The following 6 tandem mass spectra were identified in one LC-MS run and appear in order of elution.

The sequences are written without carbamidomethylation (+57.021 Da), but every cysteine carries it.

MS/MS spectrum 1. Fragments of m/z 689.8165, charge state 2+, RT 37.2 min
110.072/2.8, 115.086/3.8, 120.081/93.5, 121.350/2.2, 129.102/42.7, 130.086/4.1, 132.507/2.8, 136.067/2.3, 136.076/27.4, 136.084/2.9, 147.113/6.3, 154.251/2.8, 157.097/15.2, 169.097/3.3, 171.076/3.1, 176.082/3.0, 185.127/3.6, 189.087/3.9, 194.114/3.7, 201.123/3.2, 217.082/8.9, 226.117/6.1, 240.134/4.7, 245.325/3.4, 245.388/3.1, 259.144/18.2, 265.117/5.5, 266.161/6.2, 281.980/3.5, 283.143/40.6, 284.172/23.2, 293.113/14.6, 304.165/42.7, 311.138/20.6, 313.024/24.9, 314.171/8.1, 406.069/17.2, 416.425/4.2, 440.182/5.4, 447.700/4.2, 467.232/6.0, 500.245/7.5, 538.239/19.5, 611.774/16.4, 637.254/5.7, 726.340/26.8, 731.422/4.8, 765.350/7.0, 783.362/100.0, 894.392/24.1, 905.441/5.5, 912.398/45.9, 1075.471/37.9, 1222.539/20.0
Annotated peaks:
110.072  imm. H
120.081  imm. F
129.102  a(2)
130.086  y(1)-NH3
136.076  imm. Y
147.113  y(1)
157.097  b(2)
189.087  int(TD-CO)
217.082  int(TD)
265.117  int(YE-CO)
266.161  y(2)-H2O
283.143  int(FY-CO)
284.172  y(2)
293.113  int(YE)
304.165  b(3)
311.138  int(FY)
440.182  int(FYE)
447.700  y(8)-H2O++
467.232  b(4)
500.245  y(4)
538.239  y(9)++
611.774  y(10)++
726.340  y(6)
765.350  y(7)-H2O
783.362  y(7)
894.392  y(8)-H2O
912.398  y(8)
1075.471  y(9)
1222.539  y(10)
Interpretation: GVFYEGPETDHK [0.99]
Modifications: none; Chemical formula: C62H87N15O21; Calculated mass: 1377.6201 Da; Precursor mass error: -1.2 ppm; Backbone bonds with an ion: 8 of 11; Protein's organism: Homo sapiens

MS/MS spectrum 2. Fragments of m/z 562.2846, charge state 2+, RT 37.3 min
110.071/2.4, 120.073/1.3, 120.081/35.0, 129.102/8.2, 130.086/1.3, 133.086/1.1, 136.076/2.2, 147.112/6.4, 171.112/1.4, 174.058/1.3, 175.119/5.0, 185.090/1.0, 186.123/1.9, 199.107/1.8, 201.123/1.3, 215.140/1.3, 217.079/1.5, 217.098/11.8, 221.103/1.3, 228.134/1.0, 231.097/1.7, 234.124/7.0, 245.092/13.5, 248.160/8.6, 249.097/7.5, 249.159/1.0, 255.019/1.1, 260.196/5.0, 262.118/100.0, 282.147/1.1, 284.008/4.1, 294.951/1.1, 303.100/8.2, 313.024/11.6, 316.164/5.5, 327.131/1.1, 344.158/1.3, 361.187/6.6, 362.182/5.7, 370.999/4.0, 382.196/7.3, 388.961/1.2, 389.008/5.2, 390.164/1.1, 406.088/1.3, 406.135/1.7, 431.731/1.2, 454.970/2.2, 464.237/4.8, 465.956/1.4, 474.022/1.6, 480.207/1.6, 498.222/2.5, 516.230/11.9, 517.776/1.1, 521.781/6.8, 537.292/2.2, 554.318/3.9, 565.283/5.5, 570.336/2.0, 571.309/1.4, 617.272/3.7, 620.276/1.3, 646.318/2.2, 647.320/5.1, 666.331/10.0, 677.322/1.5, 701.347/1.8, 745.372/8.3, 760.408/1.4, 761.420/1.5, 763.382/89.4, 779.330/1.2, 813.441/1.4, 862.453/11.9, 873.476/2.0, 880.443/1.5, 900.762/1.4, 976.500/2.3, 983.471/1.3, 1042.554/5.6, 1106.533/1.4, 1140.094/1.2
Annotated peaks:
120.081  imm. F
129.102  y(1)-H2O
130.086  y(1)-NH3
147.112  y(1)
171.112  int(PT-CO)
199.107  int(PT)
234.124  a(2)
245.092  b(2)-NH3
248.160  y(2)
262.118  b(2)
344.158  b(3)-NH3
361.187  b(3)
382.196  y(7)++
431.731  y(8)++
464.237  y(4)
516.230  int(PTTTD)
565.283  y(5)
666.331  y(6)
745.372  y(7)-H2O
763.382  y(7)
862.453  y(8)
976.500  y(9)
Interpretation: FNVPTTTDTK [0.99]
Modifications: none; Chemical formula: C49H78N12O18; Calculated mass: 1122.5557 Da; Precursor mass error: -0.9 ppm; Backbone bonds with an ion: 8 of 9; Protein's organism: Homo sapiens

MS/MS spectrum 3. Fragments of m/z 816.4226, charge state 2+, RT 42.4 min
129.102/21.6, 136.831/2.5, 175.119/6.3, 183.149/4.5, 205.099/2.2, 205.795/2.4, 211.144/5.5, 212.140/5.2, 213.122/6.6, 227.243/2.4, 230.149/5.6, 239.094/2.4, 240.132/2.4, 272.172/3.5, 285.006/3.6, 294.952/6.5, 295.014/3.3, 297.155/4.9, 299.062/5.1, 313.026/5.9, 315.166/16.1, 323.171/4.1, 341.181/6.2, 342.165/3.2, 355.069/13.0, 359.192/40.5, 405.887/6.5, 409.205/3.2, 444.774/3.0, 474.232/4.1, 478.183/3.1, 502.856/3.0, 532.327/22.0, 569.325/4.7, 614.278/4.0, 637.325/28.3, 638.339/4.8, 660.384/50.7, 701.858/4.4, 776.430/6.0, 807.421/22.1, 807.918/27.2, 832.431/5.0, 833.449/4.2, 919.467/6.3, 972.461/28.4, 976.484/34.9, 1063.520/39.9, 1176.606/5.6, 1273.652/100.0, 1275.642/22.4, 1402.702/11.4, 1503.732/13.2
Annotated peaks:
175.119  y(1)
183.149  int(PL-CO)
211.144  int(PL)
212.140  b(2)-H2O
213.122  b(2)-NH3
230.149  b(2)
341.181  b(3)-H2O
342.165  b(3)-NH3
359.192  b(3)
532.327  y(4)
569.325  b(5)
637.325  y(12)++
638.339  b(6)-H2O
660.384  y(5)
701.858  y(13)++
807.421  prec-H2O++
807.918  prec-NH3++
832.431  y(7)
919.467  y(8)
972.461  b(10)
976.484  y(9)
1063.520  y(10)
1176.606  y(11)
1273.652  y(12)
1402.702  y(13)
1503.732  y(14)
Interpretation: KTEPLSGSGDQPLFR [0.99]
Modifications: none; Chemical formula: C71H114N20O24; Calculated mass: 1630.8315 Da; Precursor mass error: -0.5 ppm; Backbone bonds with an ion: 11 of 14; Protein's organism: Homo sapiens

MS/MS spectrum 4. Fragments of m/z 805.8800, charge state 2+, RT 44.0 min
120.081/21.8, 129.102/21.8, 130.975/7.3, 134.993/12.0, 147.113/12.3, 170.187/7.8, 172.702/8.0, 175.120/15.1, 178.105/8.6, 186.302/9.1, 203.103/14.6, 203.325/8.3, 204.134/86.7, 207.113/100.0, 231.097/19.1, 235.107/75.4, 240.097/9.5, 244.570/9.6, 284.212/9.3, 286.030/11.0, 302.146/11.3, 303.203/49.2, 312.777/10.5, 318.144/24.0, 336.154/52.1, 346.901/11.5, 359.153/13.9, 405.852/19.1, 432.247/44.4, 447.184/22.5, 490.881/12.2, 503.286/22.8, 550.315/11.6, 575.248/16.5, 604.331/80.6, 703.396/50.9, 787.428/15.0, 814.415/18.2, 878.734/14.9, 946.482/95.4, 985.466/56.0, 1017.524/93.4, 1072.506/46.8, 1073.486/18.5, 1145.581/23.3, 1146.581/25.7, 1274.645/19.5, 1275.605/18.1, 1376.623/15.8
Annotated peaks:
120.081  imm. F
129.102  y(1)-H2O
147.113  y(1)
203.103  int(TE-CO)
204.134  y(2)
207.113  a(2)
231.097  int(TE)
235.107  b(2)
303.203  y(3)
318.144  b(3)-H2O
336.154  b(3)
432.247  y(4)
447.184  b(4)-H2O
503.286  y(5)
604.331  y(6)
703.396  y(7)
946.482  y(9)
1017.524  y(10)
1275.605  y(12)
Interpretation: SFTEQ(deam)ADQVTAEVGK [0.98]
Modifications: deamidation on Q5; Chemical formula: C68H107N17O28; Calculated mass: 1609.7471 Da; Precursor mass error: -1.1 ppm; Backbone bonds with an ion: 11 of 14; Protein's organism: Homo sapiens

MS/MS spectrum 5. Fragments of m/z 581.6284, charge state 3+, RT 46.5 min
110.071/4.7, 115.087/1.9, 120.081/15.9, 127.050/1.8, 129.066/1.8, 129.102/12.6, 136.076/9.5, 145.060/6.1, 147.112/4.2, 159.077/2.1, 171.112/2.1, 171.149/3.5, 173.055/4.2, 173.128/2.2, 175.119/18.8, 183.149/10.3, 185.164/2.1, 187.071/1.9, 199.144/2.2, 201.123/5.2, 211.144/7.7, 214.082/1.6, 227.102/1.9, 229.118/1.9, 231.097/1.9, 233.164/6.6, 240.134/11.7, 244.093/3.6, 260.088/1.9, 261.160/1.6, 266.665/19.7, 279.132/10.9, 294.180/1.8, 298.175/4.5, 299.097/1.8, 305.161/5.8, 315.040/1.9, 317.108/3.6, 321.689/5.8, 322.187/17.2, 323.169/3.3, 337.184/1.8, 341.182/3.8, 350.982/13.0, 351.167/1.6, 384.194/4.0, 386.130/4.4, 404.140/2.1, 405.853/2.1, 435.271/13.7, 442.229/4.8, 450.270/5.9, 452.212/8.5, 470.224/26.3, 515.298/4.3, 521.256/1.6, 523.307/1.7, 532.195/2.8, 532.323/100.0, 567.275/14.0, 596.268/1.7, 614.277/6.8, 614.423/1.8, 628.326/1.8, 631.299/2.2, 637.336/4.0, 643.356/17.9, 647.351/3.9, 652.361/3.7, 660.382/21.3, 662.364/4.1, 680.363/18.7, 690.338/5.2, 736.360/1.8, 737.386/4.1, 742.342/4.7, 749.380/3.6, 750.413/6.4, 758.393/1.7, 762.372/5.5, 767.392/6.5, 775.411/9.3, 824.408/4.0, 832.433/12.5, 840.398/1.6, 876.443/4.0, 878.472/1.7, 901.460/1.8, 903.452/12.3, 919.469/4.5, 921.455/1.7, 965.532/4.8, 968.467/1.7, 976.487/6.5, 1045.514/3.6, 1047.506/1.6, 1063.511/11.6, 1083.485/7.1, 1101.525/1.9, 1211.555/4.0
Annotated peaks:
120.081  imm. F
127.050  int(SG-H2O)
145.060  int(SG)
173.055  int(GD)
173.128  int(LS-CO)
175.119  y(1)
183.149  int(PL-CO)
201.123  int(LS)
211.144  int(PL)
227.102  b(4)-NH3++
231.097  int(TE)
233.164  int(LF-CO)
240.134  b(2)
244.093  int(DQ)
260.088  int(SGD)
261.160  int(LF)
266.665  y(4)++
298.175  int(PLS)
305.161  y(2)-NH3
317.108  int(GSGD)
322.187  y(2)
323.169  b(3)-H2O
341.182  b(3)
384.194  b(7)++
435.271  y(3)
442.229  a(4)
452.212  b(4)-H2O
470.224  b(4)
515.298  y(4)-NH3
532.323  y(4)
567.275  b(5)
628.326  y(12)-H2O++
637.336  y(12)++
643.356  y(5)-NH3
652.361  a(6)
660.382  y(5)
680.363  b(6)
749.380  b(7)-H2O
758.393  y(6)-NH3
767.392  b(7)
775.411  y(6)
824.408  b(8)
832.433  y(7)
901.460  y(8)-H2O
919.469  y(8)
968.467  b(10)
976.487  y(9)
1045.514  y(10)-H2O
1063.511  y(10)
1083.485  b(11)
1211.555  b(12)
Interpretation: (pyro)-QKTEPLSGSGDQPLFR [0.99]
Modifications: cyclisation to pyroglutamate on the N-terminus; Chemical formula: C76H119N21O26; Calculated mass: 1741.8635 Da; Precursor mass error: -0.1 ppm; Backbone bonds with an ion: 14 of 15; Protein's organism: Homo sapiens

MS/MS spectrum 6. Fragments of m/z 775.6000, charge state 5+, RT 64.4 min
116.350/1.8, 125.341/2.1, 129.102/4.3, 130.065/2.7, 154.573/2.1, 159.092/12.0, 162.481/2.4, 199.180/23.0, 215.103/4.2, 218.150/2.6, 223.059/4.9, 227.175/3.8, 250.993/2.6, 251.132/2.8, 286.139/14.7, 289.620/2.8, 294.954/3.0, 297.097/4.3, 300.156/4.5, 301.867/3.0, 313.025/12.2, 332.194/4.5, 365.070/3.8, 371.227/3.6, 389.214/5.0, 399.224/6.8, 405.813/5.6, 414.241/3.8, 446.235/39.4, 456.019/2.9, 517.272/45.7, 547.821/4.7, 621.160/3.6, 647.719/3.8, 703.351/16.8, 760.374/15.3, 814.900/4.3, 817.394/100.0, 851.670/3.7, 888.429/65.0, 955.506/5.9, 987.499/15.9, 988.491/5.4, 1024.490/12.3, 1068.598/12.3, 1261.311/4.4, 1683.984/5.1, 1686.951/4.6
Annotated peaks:
129.102  y(1)-H2O
159.092  imm. W
199.180  int(LL-CO)
215.103  int(VD)
218.150  y(2)
227.175  int(LL)
286.139  int(EVG)
300.156  int(AEV)
332.194  y(3)
389.214  y(4)
399.224  int(VDAI)
446.235  y(5)
517.272  y(6)
703.351  y(7)
760.374  y(8)
817.394  y(9)
888.429  y(10)
987.499  y(11)
Interpretation: (ac)-FTEQADQVTAEVGKLLGEEKVDAILCVAGGWAGGNAK [0.90]
Modifications: acetylation on the N-terminus; Chemical formula: C169H269N45O57S; Calculated mass: 3872.9255 Da; Precursor mass error: +9.8 ppm; Backbone bonds with an ion: 10 of 36; Protein's organism: Homo sapiens

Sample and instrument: Taxonomy: Homo sapiens. The data were collected using HCD fragmentation.